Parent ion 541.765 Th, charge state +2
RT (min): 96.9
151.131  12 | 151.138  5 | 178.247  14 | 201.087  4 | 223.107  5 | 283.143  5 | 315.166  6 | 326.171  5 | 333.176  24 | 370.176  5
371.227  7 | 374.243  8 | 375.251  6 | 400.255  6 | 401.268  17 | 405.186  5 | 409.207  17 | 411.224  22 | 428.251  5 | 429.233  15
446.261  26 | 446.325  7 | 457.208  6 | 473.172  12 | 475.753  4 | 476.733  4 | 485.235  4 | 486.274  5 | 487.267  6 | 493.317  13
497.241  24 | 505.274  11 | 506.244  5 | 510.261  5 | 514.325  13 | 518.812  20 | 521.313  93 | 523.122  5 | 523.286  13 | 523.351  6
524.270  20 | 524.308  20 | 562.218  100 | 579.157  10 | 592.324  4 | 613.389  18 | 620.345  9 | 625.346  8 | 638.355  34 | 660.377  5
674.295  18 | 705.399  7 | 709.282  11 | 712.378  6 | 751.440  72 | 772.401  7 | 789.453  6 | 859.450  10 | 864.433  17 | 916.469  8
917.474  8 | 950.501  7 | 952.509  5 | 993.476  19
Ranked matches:
* FLLFPDMEA - 0.99
Matched intensity: 31%
Source protein: Complement C1q subcomponent subunit B (C1QB, P02746)
Location: 245-253
Identified fragments: {"562.218": "y5", "709.282": "y6 +F", "374.243": "b3 +FLL", "521.313": "b4 +F", "864.433": "b7 +PDM", "993.476": "b8 +E", "201.087": "y2-H2O", "493.317": "a4", "473.172": "int PDME"}
Probable co-eluting peptide: YLFTIINSL, charge 2, m/z 542.31; its peaks: y3 333.176, y4 446.261, b5 638.355, b6 751.440, b8 952.509

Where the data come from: Taxonomy: Homo sapiens. Sample details: material: CD34-enriched hematopoietic progenitor cells from mobilized blood; clinical group: benign (no hematological malignancy); extract: HLA class I peptides (W6/32 immunoaffinity); method: nano-LC-MS/MS, Orbitrap Fusion Lumos, CID, positive. The peptides were not produced by a protease digestion step. Which fragmentation method? CID.